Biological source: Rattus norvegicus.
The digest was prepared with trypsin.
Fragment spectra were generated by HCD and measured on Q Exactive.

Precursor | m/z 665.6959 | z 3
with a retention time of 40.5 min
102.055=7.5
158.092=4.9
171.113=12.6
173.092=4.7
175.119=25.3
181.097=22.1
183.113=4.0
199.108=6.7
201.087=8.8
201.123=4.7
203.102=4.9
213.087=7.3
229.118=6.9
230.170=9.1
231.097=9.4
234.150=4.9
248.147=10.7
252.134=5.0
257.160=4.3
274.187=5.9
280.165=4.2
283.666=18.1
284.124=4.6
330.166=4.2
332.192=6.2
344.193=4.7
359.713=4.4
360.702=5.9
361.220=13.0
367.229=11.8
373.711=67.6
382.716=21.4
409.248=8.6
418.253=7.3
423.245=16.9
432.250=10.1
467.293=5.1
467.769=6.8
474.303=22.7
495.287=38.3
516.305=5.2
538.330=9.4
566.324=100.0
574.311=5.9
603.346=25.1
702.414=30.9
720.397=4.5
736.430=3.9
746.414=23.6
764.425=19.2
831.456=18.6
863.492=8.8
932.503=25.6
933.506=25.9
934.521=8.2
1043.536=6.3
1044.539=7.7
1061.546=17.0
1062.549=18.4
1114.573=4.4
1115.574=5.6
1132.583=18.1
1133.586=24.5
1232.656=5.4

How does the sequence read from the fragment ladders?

Precursor neutral mass is 1994.066 Da (m/z 665.6959, charge state 3+).

The y series goes from the C-terminus, and its starting value is water plus a proton (19.018):
y1 175.119: +156.101 = R
y2 274.187: +99.068 = V
y3 361.220: +87.033 = S
y4 474.303: +113.083 = L/I
y5 603.346: +129.043 = E
y6 702.414: +99.068 = V
y7 831.456: +129.042 = E
y8 932.503: +101.047 = T
y9 1061.546: +129.043 = E
y10 1132.583: +71.037 = A
Beyond the last y ion, up to the whole peptide (MH+): 862.49 = an unassigned stretch

The b-ion series, read from the N-terminus, with a start of 1.007 (one proton):
b1 367.229: +366.222 = H with the terminal +229.16
b? 495.287: +128.058 = a gap (could be Q, or A + G, in either order)
b? 566.324: +71.037 = A
b? 764.425: +198.101 = a gap (could be P + T, in either order)
b? 863.492: +99.067 = V
b? 934.521: +71.029 = A

Reading, N- to C-terminus: [TMT6plex]-H(128.058 Da)A(198.101 Da)VAETEVELSVR (unresolved stretches are given as masses). L stands for leucine or isoleucine, which have the same mass.

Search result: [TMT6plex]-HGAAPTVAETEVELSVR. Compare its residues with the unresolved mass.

128.058 Da is GA, whose residues add up to 128.059.
198.101 Da is PT, whose residues add up to 198.100.
The whole peptide comes to 1994.064 Da, against 1994.066 measured.

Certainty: 99%
Labelled peaks: 102.055 [imm(E)], 158.092 [y1-NH3], 171.113 [internal VA], 173.092 [internal AE-CO], 175.119 [y1], 181.097 [internal PT-H2O], 183.113 [internal TV-H2O], 199.108 [internal PT], 201.087 [internal AE], 201.123 [internal TV], 203.102 [internal ET-CO], 213.087 [internal ET-H2O], 229.118 [internal EV], 230.170 [tag ion], 231.097 [internal ET], 248.147 [b3²⁺], 257.160 [y2-NH3], 274.187 [y2], 283.666 [b4²⁺], 330.166 [internal TEV], 332.192 [b5²⁺], 344.193 [y3-NH3], 361.220 [y3], 367.229 [b1], 373.711 [b6-H2O²⁺], 382.716 [b6²⁺], 423.245 [b7-H2O²⁺], 432.250 [b7²⁺], 467.293 [a3], 467.769 [b8²⁺], 474.303 [y4], 495.287 [b3], 538.330 [a4], 566.324 [b4], 603.346 [y5], 702.414 [y6], 736.430 [a6], 746.414 [b6-H2O], 764.425 [b6], 831.456 [y7], 863.492 [b7], 932.503 [y8], 933.506 [y8 13C], 934.521 [b8], 1043.536 [y9-H2O], 1044.539 [y9-H2O 13C], 1061.546 [y9], 1062.549 [y9 13C], 1114.573 [y10-H2O], 1115.574 [y10-H2O 13C], 1132.583 [y10], 1133.586 [y10 13C]